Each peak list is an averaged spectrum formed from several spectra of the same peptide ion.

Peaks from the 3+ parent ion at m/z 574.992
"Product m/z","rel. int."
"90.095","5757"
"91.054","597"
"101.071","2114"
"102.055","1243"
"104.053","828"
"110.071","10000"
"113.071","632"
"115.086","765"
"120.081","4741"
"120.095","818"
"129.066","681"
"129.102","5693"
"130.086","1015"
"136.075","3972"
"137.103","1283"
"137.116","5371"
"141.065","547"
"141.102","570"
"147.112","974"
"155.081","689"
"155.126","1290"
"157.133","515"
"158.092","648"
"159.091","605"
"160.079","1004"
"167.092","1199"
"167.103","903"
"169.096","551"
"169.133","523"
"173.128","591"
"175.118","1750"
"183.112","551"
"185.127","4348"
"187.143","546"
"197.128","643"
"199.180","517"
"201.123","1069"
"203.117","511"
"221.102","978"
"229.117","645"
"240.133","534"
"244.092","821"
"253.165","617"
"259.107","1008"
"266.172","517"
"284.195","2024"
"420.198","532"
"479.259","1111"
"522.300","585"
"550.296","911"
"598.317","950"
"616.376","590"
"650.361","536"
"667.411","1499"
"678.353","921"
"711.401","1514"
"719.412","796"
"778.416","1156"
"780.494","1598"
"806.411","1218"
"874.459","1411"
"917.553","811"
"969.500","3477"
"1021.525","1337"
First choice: R[Label:13C(6)15N(4)]SPQAQQHLQQLLR[Label:13C(6)15N(4)]
Reliability: 99%
Modified residues: a heavy SILAC label on R1 and a heavy SILAC label on R14
Theoretical neutral mass: 1721.9552 Da
Explained intensity: 29%
Stretches of unproven order: R1-Q4, Q10-L13
Fragment assignments:
185.127: y1
667.411: y5
780.494: y6
917.553: y7
479.259: b4
240.133: b4²⁺
550.296: b5
678.353: b6
806.411: b7
522.300: a5
650.361: a6
778.416: a7
101.071: Imm-Q
110.071: Imm-H

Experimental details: Taxon: Escherichia coli. Dissociation method: HCD.